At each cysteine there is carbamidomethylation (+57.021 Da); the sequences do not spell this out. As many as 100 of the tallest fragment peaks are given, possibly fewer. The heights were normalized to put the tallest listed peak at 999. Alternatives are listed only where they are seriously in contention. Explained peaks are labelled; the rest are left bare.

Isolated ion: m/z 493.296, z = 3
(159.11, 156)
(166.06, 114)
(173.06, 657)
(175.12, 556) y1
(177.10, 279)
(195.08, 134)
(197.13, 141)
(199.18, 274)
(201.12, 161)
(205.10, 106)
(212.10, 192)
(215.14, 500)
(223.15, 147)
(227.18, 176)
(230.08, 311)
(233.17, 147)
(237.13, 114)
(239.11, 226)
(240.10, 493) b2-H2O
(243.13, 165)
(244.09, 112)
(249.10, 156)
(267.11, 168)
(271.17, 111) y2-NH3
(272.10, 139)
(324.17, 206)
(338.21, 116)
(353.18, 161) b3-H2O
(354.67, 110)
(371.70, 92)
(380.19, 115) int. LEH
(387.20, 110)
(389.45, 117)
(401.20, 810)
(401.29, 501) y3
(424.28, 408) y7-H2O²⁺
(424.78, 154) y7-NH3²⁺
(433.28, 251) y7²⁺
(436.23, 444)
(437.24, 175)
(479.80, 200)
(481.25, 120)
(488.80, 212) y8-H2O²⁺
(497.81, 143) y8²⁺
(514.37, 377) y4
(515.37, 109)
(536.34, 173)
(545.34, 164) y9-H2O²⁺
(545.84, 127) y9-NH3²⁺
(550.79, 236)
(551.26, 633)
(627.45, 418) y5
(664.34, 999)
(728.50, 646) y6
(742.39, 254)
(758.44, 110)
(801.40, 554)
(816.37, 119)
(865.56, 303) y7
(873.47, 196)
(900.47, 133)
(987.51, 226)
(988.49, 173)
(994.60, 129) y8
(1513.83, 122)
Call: EQLLEHTLILIR
Est. probability: 99%
Elemental formula: C67H116N18O19 | Calculated mass: 1476.8664 Da | Bond coverage: 7 of 11 | From protein: Transcriptional regulator, TetR family (Rmet_4188, Q1LFM1) | Position in protein: 20-31 | Measured neutral mass: 1476.866 Da | Order taken from the database: E1-L4
Likely co-fragmented peptide: DGGFLSVHIDFNR (3+), giving b2 173.06, b3 230.08, y3 436.23, y4 551.26, y5 664.34, y6 801.40, y7 900.47, y8 987.51

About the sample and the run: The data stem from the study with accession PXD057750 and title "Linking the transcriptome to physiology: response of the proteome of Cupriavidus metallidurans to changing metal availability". The sample comes from Cupriavidus metallidurans CH34. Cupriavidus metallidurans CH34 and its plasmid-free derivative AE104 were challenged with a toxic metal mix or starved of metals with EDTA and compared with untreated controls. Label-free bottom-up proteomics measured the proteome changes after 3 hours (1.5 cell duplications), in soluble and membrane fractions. Proteins were cut into peptides with trypsin. Spectra were acquired by HCD fragmentation; the instrument was Orbitrap Exploris 480.